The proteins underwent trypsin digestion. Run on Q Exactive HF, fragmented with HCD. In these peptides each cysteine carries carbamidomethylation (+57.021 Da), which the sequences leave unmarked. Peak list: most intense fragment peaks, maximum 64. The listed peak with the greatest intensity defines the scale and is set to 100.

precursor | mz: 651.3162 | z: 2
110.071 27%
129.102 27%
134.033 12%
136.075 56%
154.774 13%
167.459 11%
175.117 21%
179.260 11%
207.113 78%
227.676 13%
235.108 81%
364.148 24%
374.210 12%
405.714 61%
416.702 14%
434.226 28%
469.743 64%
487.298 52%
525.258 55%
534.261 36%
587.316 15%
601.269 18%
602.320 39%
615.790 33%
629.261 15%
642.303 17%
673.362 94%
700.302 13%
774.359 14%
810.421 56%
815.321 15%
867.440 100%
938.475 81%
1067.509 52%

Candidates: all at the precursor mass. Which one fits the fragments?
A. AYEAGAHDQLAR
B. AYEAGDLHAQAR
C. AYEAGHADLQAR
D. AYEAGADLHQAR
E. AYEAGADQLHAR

C (AYEAGHADLQAR). Counting the matched b and y ions gives 16 for A, 13 for B, 19 for C, 13 for D and 12 for E.

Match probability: 99%
Peaks accounted for: H immonium (110.071), Y immonium (136.075), y(1)+ (175.117), a(2)+ (207.113), b(2)+ (235.108), b(3)+ (364.148), y(3)+ (374.210), y(7)++ (405.714), y(8)++ (434.226), y(9)++ (469.743), y(4)+ (487.298), y(10)-H2O++ (525.258), y(10)++ (534.261), a(6)+ (601.269), y(5)+ (602.320), y(11)++ (615.790), b(6)+ (629.261), p-H2O++ (642.303), y(6)+ (673.362), b(7)+ (700.302), y(7)+ (810.421), b(8)+ (815.321), y(8)+ (867.440), y(9)+ (938.475), y(10)+ (1067.509)